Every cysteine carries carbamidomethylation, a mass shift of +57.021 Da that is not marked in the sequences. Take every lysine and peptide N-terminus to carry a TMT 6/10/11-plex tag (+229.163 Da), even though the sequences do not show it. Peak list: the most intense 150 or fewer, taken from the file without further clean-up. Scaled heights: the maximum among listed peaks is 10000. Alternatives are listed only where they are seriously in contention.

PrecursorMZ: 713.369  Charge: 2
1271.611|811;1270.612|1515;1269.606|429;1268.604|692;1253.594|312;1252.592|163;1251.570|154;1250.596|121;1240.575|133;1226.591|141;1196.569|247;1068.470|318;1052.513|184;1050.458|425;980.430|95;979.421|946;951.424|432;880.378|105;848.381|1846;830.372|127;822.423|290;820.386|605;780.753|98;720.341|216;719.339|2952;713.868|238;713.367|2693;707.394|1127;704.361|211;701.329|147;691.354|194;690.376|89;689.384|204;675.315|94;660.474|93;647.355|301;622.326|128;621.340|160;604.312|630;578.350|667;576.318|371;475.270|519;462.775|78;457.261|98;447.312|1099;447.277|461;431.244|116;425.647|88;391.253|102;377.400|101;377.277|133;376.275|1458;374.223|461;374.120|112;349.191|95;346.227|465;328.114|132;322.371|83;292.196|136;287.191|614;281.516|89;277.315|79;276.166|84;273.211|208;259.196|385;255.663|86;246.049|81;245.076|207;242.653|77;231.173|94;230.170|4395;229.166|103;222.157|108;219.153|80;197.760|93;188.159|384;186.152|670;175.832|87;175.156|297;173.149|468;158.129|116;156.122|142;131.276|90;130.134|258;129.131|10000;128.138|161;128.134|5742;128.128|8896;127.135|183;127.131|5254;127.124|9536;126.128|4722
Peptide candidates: {"GSTEDQ(+0.98)MAK": "99%"}
Modifications: deamidation on Q6; Molecular formula: C53[13C]8H102N12[15N]2O22S; Theoretical neutral mass: 1424.7223 Da; Matched intensity: 87%; Backbone bonds with an ion: 8 of 8; Organism: Homo sapiens; Precursor neutral mass: 1424.723 Da; Order not fixed by the main ion series: none
Identified fragments: 126.128 -> reporter | 127.124 -> reporter | 127.131 -> reporter | 127.135 -> reporter | 128.128 -> reporter | 128.134 -> reporter | 128.138 -> reporter | 129.131 -> reporter | 130.134 -> reporter | 230.170 -> cleaved tag | 231.173 -> cleaved tag isotope | 245.076 -> internal ED | 259.196 -> a1 | 287.191 -> b1 | 346.227 -> a2 | 374.120 -> internal EDQ(+0.98) | 374.223 -> b2 | 376.275 -> y1 | 377.277 -> y1 isotope | 447.277 -> a3 | 447.312 -> y2 | 457.261 -> b3-H2O | 475.270 -> b3 | 576.318 -> a4 | 578.350 -> y3 | 604.312 -> b4 | 689.384 -> y4-H2O | 701.329 -> b5-H2O | 704.361 -> precursor-H2O²⁺ | 707.394 -> y4 | 713.367 -> precursor²⁺ | 713.868 -> precursor²⁺ isotope | 719.339 -> b5 | 720.341 -> b5 isotope | 820.386 -> a6 | 822.423 -> y5 | 830.372 -> b6-H2O | 848.381 -> b6 | 951.424 -> a7 | 979.421 -> b7 | 980.430 -> b7 isotope | 1050.458 -> b8 | 1052.513 -> y7

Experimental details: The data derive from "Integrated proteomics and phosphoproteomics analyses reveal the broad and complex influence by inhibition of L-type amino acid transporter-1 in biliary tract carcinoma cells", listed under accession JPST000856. The biological source of the sample is Homo sapiens. Conditions of this sample: strain: HuCCT1; material: biliary tract cancer cells; extract: whole proteome. The enzyme used for digestion was trypsin. Recorded on Q Exactive.